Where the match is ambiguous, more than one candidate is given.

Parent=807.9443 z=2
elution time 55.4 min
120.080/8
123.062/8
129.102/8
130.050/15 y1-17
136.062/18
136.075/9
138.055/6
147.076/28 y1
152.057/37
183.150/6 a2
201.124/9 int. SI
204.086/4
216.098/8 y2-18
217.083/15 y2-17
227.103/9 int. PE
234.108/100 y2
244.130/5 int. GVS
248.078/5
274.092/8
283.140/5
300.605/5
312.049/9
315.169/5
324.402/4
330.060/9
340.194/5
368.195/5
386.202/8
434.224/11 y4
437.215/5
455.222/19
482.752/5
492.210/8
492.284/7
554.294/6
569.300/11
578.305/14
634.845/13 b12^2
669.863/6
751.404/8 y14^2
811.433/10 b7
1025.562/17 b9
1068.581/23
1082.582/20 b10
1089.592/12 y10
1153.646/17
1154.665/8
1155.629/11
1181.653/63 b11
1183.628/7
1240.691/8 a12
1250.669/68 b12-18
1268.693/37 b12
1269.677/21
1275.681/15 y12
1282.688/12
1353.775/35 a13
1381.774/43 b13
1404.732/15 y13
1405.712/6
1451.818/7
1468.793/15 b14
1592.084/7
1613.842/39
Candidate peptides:
1. LPESVERLTGVSISQ	0.99
PTMs: none | Chemical formula: C69H119N19O25 | Intensity explained: 59% | Bonds covered: 11 of 14 | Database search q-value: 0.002 | Source protein: Flotillin-1 (FLOT1, O75955) | Protein's organism: Homo sapiens | Observed mass: 1613.874 Da | Order taken from the database: S4-V5, E6-R7, L8-T9

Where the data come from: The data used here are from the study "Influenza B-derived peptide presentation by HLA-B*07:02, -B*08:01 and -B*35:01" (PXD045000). Organism: Homo sapiens. Conditions of this sample: strain: C1R.B*35:01; material: B-lymphoblastoid cells; genotype: transfected with HLA-B*35:01; treatment: uninfected; extract: HLA class I peptides immunopurified with W6/32 antibody; fraction: pool 2. No protease step here; the peptides were measured undigested. Measured on Q Exactive.